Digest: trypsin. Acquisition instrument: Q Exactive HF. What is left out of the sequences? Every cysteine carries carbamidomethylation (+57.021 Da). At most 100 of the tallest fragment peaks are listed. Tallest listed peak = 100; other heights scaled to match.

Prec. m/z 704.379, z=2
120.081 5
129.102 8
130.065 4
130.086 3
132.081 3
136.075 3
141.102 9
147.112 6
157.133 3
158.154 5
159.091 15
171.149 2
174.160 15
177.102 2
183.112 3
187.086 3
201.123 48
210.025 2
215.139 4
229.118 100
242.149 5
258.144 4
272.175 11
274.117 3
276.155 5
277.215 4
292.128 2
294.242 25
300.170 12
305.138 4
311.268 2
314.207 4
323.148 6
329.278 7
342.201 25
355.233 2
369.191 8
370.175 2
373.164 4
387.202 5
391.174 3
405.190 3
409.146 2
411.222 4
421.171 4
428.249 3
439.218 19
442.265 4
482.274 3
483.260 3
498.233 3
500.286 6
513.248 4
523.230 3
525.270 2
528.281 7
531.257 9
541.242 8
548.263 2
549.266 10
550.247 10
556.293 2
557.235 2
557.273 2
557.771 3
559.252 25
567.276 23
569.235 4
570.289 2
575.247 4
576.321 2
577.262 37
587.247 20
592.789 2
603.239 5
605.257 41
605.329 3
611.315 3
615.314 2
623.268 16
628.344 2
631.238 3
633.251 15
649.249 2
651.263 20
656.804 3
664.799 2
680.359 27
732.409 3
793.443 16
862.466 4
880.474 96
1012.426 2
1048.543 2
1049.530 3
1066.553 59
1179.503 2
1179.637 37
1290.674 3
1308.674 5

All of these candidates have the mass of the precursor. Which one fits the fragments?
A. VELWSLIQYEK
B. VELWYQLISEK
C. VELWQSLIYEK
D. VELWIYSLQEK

Pick A, VELWSLIQYEK. b and y ions matched to peaks: 14 for A, 9 for B, 10 for C and 9 for D.

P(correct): 99%
Peak assignments:
* 229.118 = b(2)
* 880.474 = y(7)
* 1066.553 = y(8)
* 201.123 = a(2)
* 1179.637 = y(9)
* 680.359 = y(5)
* 342.201 = b(3)
* 567.276 = y(4)
* 439.218 = y(3)
* 793.443 = y(6)
* 159.091 = immonium W
* 300.170 = internal LW
* 272.175 = internal LW-CO
* 549.266 = y(4)-H2O
* 550.247 = y(4)-NH3
* 369.191 = internal LWS-H2O
* 129.102 = y(1)-H2O
* 528.281 = b(4)
* 147.112 = y(1)
* 500.286 = a(4)
* 276.155 = y(2)
* 1308.674 = y(10)
* 387.202 = internal LWS
* 242.149 = internal IQ
* 421.171 = internal QYE
* 258.144 = y(2)-H2O
* 314.207 = a(3)
* 442.265 = internal SLIQ
* 862.466 = y(7)-H2O
* 136.075 = immonium Y
* 1049.530 = y(8)-NH3
* 274.117 = internal WS
* 1290.674 = y(10)-H2O
* 130.086 = y(1)-NH3
* 1048.543 = y(8)-H2O
* 525.270 = y(8)-NH3++
* 292.128 = internal QY
* 355.233 = internal LIQ
* 615.314 = b(5)